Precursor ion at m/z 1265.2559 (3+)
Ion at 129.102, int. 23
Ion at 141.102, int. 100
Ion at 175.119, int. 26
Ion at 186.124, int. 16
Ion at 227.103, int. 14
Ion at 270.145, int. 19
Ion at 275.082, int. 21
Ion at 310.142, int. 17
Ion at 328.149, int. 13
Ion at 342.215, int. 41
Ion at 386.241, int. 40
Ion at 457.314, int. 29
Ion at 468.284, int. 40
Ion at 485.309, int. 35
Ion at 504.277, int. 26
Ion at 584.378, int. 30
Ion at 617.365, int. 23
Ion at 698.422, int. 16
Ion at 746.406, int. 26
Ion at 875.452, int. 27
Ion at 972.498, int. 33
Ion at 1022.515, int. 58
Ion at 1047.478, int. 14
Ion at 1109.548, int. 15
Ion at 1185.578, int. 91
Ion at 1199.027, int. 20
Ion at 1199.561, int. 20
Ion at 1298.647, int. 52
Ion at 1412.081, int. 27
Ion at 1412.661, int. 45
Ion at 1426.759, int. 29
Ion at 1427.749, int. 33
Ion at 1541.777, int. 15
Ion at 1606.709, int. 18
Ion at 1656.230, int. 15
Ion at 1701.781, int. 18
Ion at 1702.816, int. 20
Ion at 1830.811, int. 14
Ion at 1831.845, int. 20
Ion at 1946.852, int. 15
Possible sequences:
1) K[+57.0215]TVVVNC[+57.0215]NPETVSTDFDEC[+57.0215]DKLYFEELSLER (0.75)
2) [+57.0215]-KTVVVNC[+57.0215]NPETVSTDFDEC[+57.0215]DKLYFEELSLER (0.15)
Observed mass: 3792.746 Da
Peak identities for the first candidate:
- 175.119: y1
- 227.103: PE internal
- 270.145: b2-NH3
- 275.082: NC[+57.0215] internal
- 310.142: PET-H2O internal
- 328.149: PET internal
- 386.241: b3
- 457.314: a4
- 468.284: b4-NH3
- 485.309: b4
- 504.277: y4
- 584.378: b5
- 617.365: y5
- 698.422: b6
- 746.406: y6
- 875.452: y7
- 972.498: b8
- 1022.515: y8
- 1185.578: y9
- 1298.647: y10
- 1426.759: y11
- 1541.777: y12
- 1831.845: b16-NH3

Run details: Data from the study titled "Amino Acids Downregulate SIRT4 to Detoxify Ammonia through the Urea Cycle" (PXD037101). This sample is of Mus musculus origin. The digestion used trypsin. Measured on Orbitrap Fusion Lumos (HCD).